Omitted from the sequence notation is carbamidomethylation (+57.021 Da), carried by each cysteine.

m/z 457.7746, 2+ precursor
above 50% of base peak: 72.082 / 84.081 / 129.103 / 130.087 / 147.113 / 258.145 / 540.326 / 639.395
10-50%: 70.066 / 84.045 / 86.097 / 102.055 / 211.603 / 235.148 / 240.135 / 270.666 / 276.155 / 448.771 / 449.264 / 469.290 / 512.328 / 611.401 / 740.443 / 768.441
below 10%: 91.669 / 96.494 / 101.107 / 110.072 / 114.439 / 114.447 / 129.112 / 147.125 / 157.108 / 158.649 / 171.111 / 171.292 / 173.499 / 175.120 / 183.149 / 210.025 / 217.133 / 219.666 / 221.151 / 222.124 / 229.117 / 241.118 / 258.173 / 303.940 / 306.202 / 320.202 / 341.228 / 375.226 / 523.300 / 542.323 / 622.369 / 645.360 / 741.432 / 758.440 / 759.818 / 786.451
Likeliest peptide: RIAQAVEK - near certain, 99%
Modified residues: none | Molecular formula: C39H71N13O12 | Precursor mass error: +0.1 ppm | Cleavages seen: 7 of 7 | Species: Mus musculus | Measured neutral mass: 913.535 Da
Assignments: 72.08 -> V immonium, 84.05 -> E-H2O immonium, 84.08 -> K-NH3 immonium, 86.10 -> L/I immonium, 101.11 -> K immonium, 102.06 -> E immonium, 129.10 -> y1-H2O, 129.11 -> a1, 130.09 -> y1-NH3, 147.11 -> y1, 171.11 -> int. AV, 229.12 -> int. VE, 235.15 -> b4^2+, 258.15 -> y2-H2O, 270.67 -> b5^2+, 276.16 -> y2, 320.20 -> b6^2+, 341.23 -> b3, 375.23 -> y3, 448.77 -> parent-H2O^2+, 449.26 -> parent-NH3^2+, 469.29 -> b4, 512.33 -> a5, 523.30 -> b5-NH3, 540.33 -> b5, 611.40 -> a6, 622.37 -> b6-NH3, 639.40 -> b6, 645.36 -> y6, 740.44 -> y7-H2O, 758.44 -> y7, 768.44 -> b7

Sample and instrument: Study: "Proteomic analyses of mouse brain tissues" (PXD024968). The sample was obtained from Mus musculus. Protease: trypsin. Spectra were acquired by HCD fragmentation; the instrument was Q Exactive HF.